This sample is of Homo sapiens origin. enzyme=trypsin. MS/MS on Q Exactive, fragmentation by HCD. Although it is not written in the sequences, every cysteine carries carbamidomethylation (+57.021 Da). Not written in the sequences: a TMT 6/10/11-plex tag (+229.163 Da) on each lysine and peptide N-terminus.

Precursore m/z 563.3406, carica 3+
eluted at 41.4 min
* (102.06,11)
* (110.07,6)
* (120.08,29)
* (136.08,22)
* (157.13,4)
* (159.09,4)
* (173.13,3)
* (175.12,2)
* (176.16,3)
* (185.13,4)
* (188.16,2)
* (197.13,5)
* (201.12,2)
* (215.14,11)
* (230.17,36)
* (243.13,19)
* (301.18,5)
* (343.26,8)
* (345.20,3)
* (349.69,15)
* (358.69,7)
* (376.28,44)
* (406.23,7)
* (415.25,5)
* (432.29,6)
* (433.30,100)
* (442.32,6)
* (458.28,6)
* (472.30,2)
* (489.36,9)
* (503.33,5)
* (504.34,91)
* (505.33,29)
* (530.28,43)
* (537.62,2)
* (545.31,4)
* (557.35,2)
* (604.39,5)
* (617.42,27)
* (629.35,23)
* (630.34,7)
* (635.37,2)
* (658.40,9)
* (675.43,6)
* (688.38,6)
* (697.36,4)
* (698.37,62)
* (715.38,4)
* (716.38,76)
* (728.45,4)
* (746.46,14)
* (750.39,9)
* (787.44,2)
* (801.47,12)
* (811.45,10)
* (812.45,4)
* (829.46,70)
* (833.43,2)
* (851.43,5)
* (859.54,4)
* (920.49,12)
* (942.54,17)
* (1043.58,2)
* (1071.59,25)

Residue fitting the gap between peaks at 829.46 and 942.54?
Measured gap 113.08 versus residue mass 113.08: a match to leucine or isoleucine (L/I).

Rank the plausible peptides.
{"GQDVSILEIAGK": "confident, 99%"}

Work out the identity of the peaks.
376.28 [y1], 433.30 [y2], 504.34 [y3], 617.42 [y4], 746.46 [y5], 415.25 [b2], 530.28 [b3], 629.35 [b4], 716.38 [b5], 829.46 [b6], 942.54 [b7], 1071.59 [b8], 728.45 [y5-H2O], 698.37 [b5-H2O], 811.45 [b6-H2O], 688.38 [a5], 801.47 [a6], 157.13 [IA-CO internal], 173.13 [SI-CO internal], 185.13 [IA internal], 201.12 [SI internal], 215.14 [LE-CO internal], 243.13 [LE internal], 102.06 [immonium E], 230.17 [tag ion]

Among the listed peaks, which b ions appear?
b2, b3, b4, b5, b6, b7 and b8.